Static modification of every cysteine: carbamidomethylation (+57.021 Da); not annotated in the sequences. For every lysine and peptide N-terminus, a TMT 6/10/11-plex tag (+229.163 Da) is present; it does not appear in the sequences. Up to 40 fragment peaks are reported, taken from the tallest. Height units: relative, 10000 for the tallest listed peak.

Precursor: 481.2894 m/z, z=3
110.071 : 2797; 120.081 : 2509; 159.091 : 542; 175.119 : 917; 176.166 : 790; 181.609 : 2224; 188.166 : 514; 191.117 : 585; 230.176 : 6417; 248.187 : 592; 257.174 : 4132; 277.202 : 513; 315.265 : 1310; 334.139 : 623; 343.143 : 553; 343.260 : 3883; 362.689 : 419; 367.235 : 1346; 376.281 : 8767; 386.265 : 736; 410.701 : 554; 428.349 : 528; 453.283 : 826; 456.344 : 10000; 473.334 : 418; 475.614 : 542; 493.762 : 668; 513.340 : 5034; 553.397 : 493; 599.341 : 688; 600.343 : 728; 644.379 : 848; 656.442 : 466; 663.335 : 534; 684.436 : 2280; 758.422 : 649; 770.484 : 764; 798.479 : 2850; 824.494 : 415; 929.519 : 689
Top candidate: ILPMNMHK, near certain
Modifications: only the fixed ones | Calculated monoisotopic mass: 1440.8351 Da | Mass error: +7.8 ppm | Matched intensity: 67% | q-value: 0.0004 | Source protein: Proline--tRNA ligase (proS, Q8X8W2) | Location: 478-485 | Species: Escherichia coli | Neutral mass: 1440.846 Da | Peptide ends: one end was not made by the enzyme
Assigned peaks:
376.281 → y1
513.340 → y2
257.174 → y2++
644.379 → y3
758.422 → y4
493.762 → y6++
343.260 → b1
456.344 → b2
553.397 → b3
684.436 → b4
798.479 → b5
929.519 → b6
315.265 → a1
428.349 → a2
656.442 → a4
770.484 → a5
475.614 → precursor-NH3+++
110.071 → imm. H

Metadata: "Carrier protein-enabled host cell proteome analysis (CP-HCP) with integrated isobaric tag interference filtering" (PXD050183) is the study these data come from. The sample originates from Escherichia coli. Experimental condition: strain: DH5-alpha; material: cell lysate digest; medium: LB broth. The digest was prepared with trypsin. The spectra come from Orbitrap Fusion, and fragmentation was by HCD.